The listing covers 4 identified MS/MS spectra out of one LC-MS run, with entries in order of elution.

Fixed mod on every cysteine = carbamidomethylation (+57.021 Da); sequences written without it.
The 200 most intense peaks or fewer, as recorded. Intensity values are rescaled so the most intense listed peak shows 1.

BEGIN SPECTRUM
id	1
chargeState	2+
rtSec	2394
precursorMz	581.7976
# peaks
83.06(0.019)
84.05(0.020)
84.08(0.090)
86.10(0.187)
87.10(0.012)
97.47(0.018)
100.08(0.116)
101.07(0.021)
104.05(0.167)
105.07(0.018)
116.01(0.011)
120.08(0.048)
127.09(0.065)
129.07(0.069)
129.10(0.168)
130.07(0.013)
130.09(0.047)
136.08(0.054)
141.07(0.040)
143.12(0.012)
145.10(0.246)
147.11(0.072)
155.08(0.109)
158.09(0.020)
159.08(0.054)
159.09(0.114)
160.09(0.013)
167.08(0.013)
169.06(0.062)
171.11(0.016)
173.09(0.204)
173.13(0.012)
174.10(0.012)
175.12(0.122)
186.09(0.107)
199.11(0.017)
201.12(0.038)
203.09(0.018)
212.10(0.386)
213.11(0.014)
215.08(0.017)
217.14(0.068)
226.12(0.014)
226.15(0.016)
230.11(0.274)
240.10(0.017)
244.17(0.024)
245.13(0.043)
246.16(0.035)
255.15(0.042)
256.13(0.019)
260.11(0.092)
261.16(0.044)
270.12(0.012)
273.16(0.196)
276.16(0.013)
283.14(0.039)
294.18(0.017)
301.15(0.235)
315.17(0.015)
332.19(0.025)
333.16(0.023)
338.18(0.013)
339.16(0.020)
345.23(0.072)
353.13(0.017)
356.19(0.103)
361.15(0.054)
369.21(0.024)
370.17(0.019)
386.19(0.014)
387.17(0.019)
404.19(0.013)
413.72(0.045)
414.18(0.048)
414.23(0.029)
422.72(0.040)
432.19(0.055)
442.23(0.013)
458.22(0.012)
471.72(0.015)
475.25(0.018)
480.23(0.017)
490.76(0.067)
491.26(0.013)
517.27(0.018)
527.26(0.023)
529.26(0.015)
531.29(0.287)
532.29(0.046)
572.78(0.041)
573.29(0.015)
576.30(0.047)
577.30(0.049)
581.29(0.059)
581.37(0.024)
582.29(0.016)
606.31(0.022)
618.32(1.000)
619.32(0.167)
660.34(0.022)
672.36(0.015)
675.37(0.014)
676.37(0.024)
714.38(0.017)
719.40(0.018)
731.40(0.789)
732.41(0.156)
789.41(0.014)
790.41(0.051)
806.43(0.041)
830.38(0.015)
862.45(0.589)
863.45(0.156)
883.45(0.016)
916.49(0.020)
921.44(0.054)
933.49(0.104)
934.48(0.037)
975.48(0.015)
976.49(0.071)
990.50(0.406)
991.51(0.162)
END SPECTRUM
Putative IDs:
* ATGAMLSGEVAR - 99%
What each peak is:
175.12  y1
246.16  y2
345.23  y3
531.29  y5
618.32  y6
731.40  y7
862.45  y8
933.49  y9
990.50  y10
173.09  b2
230.11  b3
301.15  b4
432.19  b5
158.09  y1-NH3
714.38  y7-NH3
422.72  y8-H2O++
155.08  b2-H2O
212.10  b3-H2O
283.14  b4-H2O
414.18  b5-H2O
527.26  b6-H2O
145.10  a2
273.16  a4
101.07  int(GA-CO)
129.07  int(GA)
141.07  int(TG-H2O)
143.12  int(VA-CO)
159.08  int(TG)
171.11  int(VA)
173.13  int(LS-CO)
201.12  int(LS)
203.09  int(AM)
217.14  int(ML-CO)
245.13  int(ML)
260.11  int(GAM)
361.15  int(TGAM)
84.05  immonium E-H2O
86.10  immonium L/I
104.05  immonium M
87.10  immonium L/I iso1
174.10  b2 iso1
213.11  b3-H2O iso1
532.29  y5 iso1
619.32  y6 iso1
732.41  y7 iso1
863.45  y8 iso1
991.51  y10 iso1

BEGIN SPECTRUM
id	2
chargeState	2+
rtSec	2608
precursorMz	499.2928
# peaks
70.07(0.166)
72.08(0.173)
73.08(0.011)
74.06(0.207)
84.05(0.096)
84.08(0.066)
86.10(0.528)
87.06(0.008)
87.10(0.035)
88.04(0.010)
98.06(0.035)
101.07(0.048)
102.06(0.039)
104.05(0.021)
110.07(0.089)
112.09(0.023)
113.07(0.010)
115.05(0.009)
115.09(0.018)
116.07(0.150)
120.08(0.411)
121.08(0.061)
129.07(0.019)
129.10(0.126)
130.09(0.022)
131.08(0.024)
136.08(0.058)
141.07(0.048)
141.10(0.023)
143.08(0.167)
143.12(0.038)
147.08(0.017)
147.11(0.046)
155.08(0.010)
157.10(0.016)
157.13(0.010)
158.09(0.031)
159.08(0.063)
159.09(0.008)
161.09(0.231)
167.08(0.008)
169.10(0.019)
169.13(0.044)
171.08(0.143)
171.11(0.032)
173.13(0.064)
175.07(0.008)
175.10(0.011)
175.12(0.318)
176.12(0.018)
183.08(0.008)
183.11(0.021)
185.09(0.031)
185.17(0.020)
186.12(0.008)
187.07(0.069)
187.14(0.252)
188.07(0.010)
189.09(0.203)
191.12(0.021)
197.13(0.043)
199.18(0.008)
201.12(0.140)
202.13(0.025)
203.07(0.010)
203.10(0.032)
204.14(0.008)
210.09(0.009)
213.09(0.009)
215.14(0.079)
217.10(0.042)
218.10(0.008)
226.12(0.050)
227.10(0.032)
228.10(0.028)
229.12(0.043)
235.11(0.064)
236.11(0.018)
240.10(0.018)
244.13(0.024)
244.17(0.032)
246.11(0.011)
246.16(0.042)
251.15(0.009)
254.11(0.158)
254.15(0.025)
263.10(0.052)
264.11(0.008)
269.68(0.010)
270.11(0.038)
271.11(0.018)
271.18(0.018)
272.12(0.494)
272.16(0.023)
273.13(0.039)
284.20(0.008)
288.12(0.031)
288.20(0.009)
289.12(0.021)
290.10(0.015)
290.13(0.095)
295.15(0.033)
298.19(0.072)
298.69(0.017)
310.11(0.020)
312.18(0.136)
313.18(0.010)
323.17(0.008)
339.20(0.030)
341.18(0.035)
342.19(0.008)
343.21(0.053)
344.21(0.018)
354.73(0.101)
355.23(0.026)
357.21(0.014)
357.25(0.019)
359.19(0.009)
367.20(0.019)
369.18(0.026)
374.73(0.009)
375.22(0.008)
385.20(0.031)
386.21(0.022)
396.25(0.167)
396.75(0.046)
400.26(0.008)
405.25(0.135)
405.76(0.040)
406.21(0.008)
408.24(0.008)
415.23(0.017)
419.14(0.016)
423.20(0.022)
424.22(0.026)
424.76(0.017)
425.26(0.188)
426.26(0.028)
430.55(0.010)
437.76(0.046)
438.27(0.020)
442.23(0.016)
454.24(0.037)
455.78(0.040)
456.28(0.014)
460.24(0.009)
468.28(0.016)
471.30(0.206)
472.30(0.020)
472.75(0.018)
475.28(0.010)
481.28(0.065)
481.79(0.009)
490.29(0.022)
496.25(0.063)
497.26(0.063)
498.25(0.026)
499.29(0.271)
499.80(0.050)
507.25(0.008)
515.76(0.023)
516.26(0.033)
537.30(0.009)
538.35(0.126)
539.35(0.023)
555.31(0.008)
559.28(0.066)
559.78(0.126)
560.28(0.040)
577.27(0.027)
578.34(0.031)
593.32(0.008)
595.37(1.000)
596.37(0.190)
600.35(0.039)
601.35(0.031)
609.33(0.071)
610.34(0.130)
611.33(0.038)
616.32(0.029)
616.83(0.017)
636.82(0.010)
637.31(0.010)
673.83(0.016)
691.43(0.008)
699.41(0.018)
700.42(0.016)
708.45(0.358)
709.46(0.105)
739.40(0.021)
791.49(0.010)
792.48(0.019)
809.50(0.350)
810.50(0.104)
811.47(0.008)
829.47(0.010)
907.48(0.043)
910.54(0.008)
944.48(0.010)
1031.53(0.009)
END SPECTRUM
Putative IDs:
* STTLGLLHR - 99%
What each peak is:
175.12  y1
312.18  y2
425.26  y3
538.35  y4
269.68  y4++
595.37  y5
298.19  y5++
708.45  y6
354.73  y6++
809.50  y7
405.25  y7++
910.54  y8
455.78  y8++
189.09  b2
290.13  b3
460.24  b5
158.09  y1-NH3
295.15  y2-NH3
408.24  y3-NH3
578.34  y5-NH3
691.43  y6-NH3
791.49  y7-H2O
792.48  y7-NH3
396.25  y7-H2O++
171.08  b2-H2O
272.12  b3-H2O
385.20  b4-H2O
442.23  b5-H2O
555.31  b6-H2O
161.09  a2
490.29  parent-H2O++
499.29  parent++
143.12  int(LG-CO)
171.11  int(LG)
185.09  int(TT-H2O)
187.14  int(TL-CO)
197.13  int(TL-H2O)
203.10  int(TT)
215.14  int(TL)
251.15  int(LH)
254.15  int(TLG-H2O)
272.16  int(TLG)
284.20  int(LGL)
74.06  immonium T
86.10  immonium L/I
110.07  immonium H
112.09  immonium R-NH3
87.10  immonium L/I iso1
176.12  y1 iso1
273.13  b3-H2O iso1
298.69  y5++ iso1
313.18  y2 iso1
355.23  y6++ iso1
396.75  y7-H2O++ iso1
405.76  y7++ iso1
426.26  y3 iso1
499.80  parent++ iso1
539.35  y4 iso1
596.37  y5 iso1
709.46  y6 iso1
810.50  y7 iso1

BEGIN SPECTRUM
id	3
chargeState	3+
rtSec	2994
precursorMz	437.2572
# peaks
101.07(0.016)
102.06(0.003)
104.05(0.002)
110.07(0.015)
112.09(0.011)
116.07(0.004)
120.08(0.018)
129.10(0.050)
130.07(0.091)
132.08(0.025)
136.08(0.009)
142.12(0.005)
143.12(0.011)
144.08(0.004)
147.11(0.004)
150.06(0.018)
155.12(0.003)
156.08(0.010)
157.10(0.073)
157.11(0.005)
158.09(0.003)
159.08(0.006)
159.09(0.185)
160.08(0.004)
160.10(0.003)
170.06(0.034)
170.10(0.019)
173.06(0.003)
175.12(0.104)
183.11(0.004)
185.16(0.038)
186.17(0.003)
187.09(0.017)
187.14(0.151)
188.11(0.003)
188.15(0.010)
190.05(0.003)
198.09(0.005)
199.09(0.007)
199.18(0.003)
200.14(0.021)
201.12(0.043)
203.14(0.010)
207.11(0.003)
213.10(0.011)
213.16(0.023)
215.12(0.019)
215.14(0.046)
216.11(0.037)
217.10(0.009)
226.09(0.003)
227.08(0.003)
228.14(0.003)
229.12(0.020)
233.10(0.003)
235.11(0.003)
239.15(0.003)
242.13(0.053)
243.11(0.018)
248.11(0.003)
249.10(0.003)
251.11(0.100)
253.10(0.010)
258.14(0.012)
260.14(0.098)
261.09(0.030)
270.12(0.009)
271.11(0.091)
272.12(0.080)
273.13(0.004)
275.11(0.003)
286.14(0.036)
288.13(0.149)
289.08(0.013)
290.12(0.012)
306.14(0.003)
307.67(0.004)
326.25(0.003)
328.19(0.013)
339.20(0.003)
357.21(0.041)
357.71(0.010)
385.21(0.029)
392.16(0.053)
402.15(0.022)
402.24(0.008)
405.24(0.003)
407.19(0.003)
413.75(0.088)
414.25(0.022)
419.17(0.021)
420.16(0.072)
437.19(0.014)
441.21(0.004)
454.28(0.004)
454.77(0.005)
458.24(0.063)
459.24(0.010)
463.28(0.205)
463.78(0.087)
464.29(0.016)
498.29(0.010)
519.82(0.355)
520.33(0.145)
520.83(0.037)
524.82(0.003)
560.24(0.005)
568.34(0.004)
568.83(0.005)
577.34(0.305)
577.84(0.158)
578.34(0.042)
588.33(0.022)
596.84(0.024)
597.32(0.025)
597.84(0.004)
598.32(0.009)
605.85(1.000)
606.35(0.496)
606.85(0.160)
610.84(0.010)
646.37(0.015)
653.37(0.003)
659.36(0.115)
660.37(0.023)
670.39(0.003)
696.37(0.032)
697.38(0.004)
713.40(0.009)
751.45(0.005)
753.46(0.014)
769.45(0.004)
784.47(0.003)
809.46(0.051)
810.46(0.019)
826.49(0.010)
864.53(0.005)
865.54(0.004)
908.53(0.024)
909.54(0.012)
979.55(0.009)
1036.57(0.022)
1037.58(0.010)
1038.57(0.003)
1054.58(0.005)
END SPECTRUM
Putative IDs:
* VGDIVLVRPGER - 99%
What each peak is:
175.12  y1
458.24  y4
307.67  y5++
713.40  y6
357.21  y6++
826.49  y7
413.75  y7++
463.28  y8++
519.82  y9++
577.34  y10++
605.85  y11++
157.10  b2
272.12  b3
385.21  b4
157.11  y1-H2O
158.09  y1-NH3
441.21  y4-NH3
597.32  y5-NH3
696.37  y6-NH3
809.46  y7-NH3
405.24  y7-NH3++
908.53  y8-NH3
454.28  y8-H2O++
454.77  y8-NH3++
568.83  y10-NH3++
596.84  y11-H2O++
129.10  a2
173.06  int(GD)
185.16  int(IV-CO)
201.12  int(DI-CO)
213.16  int(IV)
229.12  int(DI)
286.14  int(GDI)
326.25  int(IVL)
328.19  int(DIV)
102.06  immonium E
112.09  immonium R-NH3
186.17  int(IV-CO) iso1
273.13  b3 iso1
414.25  y7++ iso1
459.24  y4 iso1
463.78  y8++ iso1
464.29  y8++ iso2
520.33  y9++ iso1
520.83  y9++ iso2
577.84  y10++ iso1
578.34  y10++ iso2
598.32  y5-NH3 iso1
606.35  y11++ iso1
606.85  y11++ iso2
697.38  y6-NH3 iso1
810.46  y7-NH3 iso1
909.54  y8-NH3 iso1

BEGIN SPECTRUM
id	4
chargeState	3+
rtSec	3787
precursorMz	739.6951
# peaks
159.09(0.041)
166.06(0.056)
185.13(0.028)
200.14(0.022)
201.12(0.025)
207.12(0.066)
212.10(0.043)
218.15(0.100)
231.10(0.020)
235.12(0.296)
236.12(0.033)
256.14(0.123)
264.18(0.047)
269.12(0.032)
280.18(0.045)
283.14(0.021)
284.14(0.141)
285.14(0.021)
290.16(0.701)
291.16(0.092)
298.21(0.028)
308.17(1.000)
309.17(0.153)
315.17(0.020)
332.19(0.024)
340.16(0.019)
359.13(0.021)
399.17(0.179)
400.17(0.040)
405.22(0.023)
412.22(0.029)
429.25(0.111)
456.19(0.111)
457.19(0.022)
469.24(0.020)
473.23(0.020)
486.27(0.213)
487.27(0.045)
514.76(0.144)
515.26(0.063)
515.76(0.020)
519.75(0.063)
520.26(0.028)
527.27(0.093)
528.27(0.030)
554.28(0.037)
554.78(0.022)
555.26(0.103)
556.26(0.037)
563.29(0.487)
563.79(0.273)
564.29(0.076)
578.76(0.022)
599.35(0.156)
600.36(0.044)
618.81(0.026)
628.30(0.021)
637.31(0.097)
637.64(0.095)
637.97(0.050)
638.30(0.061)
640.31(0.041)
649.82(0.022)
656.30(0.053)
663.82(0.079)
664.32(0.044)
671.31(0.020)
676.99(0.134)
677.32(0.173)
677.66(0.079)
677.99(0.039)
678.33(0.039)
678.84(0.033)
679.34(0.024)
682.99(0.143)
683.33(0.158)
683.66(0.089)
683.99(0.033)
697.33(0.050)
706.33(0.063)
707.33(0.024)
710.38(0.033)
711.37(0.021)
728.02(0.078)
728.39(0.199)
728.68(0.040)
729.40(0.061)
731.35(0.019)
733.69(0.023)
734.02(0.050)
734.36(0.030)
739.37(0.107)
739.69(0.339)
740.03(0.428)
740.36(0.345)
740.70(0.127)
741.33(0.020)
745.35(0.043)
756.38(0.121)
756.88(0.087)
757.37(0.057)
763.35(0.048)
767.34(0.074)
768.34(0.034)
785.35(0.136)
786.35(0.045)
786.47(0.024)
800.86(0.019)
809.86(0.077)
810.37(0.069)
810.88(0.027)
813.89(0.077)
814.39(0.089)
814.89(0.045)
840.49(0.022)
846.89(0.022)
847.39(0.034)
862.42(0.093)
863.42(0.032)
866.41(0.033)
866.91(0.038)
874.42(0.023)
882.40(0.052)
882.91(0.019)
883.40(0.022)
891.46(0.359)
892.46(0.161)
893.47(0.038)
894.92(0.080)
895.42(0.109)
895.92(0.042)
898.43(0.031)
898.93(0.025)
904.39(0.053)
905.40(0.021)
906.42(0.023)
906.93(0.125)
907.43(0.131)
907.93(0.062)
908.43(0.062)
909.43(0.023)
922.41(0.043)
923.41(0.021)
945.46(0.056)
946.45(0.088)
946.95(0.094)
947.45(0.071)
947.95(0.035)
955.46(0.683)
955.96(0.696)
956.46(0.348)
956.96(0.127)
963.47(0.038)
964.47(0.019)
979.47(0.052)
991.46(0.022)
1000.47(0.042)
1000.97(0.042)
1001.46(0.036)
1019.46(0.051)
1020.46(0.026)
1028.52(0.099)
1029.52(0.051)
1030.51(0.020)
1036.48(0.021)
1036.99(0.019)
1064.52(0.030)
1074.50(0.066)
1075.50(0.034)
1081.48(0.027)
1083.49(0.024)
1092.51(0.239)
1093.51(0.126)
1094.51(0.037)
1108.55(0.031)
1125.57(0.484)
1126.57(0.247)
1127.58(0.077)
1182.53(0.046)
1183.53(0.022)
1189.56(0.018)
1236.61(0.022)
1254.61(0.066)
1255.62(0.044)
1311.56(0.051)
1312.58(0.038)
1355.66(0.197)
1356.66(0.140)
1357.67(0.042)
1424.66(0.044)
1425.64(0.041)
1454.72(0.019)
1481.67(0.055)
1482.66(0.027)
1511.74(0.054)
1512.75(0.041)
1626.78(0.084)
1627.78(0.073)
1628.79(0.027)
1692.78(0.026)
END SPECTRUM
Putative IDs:
* GLHPWDGVTEPHYELGPNAK - 99%
What each peak is:
218.15  y2
332.19  y3
429.25  y4
486.27  y5
599.35  y6
728.39  y7
891.46  y8
1028.52  y9
514.76  y9++
1125.57  y10
563.29  y10++
1254.61  y11
1355.66  y12
1454.72  y13
1511.74  y14
756.38  y14++
1626.78  y15
813.89  y15++
906.93  y16++
955.46  y17++
637.31  y17+++
682.99  y18+++
308.17  b3
405.22  b4
706.33  b6
763.35  b7
862.42  b8
963.47  b9
1092.51  b10
1189.56  b11
663.82  b12++
745.35  b13++
809.86  b14++
866.41  b15++
894.92  b16++
1000.47  b18++
200.14  y2-H2O
201.12  y2-NH3
315.17  y3-NH3
412.22  y4-NH3
469.24  y5-NH3
710.38  y7-H2O
711.37  y7-NH3
1108.55  y10-NH3
554.28  y10-H2O++
554.78  y10-NH3++
1236.61  y11-H2O
618.81  y11-H2O++
898.43  y16-NH3++
946.45  y17-H2O++
290.16  b3-H2O
945.46  b9-H2O
473.23  b9-H2O++
1074.50  b10-H2O
800.86  b14-H2O++
991.46  b18-H2O++
280.18  a3
678.33  a6
1064.52  a10
733.69  parent-H2O+++
734.02  parent-NH3+++
739.69  parent+++
207.12  int(HP-CO)
212.10  int(PN)
231.10  int(TE)
235.12  int(HP)
256.14  int(PW-CO)
269.12  int(GPN)
283.14  int(PNA)
284.14  int(PW)
340.16  int(GPNA)
359.13  int(WDG)
399.17  int(PWD)
456.19  int(PWDG)
555.26  int(PWDGV)
640.31  int(PHYEL)
656.30  int(PWDGVT)
697.33  int(PHYELG)
159.09  immonium W
236.12  int(HP) iso1
285.14  int(PW) iso1
291.16  b3-H2O iso1
309.17  b3 iso1
400.17  int(PWD) iso1
457.19  int(PWDG) iso1
487.27  y5 iso1
515.26  y9++ iso1
515.76  y9++ iso2
556.26  int(PWDGV) iso1
563.79  y10++ iso1
564.29  y10++ iso2
600.36  y6 iso1
637.64  y17+++ iso1
637.97  y17+++ iso2
664.32  b12++ iso1
679.34  a6 iso1
683.33  y18+++ iso1
683.66  y18+++ iso2
683.99  y18+++ iso3
707.33  b6 iso1
729.40  y7 iso1
734.36  parent-NH3+++ iso1
740.03  parent+++ iso1
740.36  parent+++ iso2
740.70  parent+++ iso3
756.88  y14++ iso1
810.37  b14++ iso1
810.88  b14++ iso2
814.39  y15++ iso1
814.89  y15++ iso2
863.42  b8 iso1
866.91  b15++ iso1
892.46  y8 iso1
893.47  y8 iso2
895.42  b16++ iso1
895.92  b16++ iso2
898.93  y16-NH3++ iso1
907.43  y16++ iso1
907.93  y16++ iso2
908.43  y16++ iso3
946.95  y17-H2O++ iso1
947.45  y17-H2O++ iso2
947.95  y17-H2O++ iso3
955.96  y17++ iso1
956.46  y17++ iso2
956.96  y17++ iso3
964.47  b9 iso1
1000.97  b18++ iso1
1001.46  b18++ iso2
1029.52  y9 iso1
1075.50  b10-H2O iso1
1093.51  b10 iso1
1094.51  b10 iso2
1126.57  y10 iso1
1127.58  y10 iso2
1255.62  y11 iso1
1356.66  y12 iso1
1357.67  y12 iso2
1512.75  y14 iso1
1627.78  y15 iso1
1628.79  y15 iso2

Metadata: The material is from Methylocystis hydrogenophila. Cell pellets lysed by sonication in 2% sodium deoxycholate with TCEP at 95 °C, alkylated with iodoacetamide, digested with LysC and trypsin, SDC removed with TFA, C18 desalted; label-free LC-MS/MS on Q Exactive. Conditions of this sample: strain: SC2; material: cells. The protein sample was treated with trypsin for digestion. These spectra were measured on Q Exactive.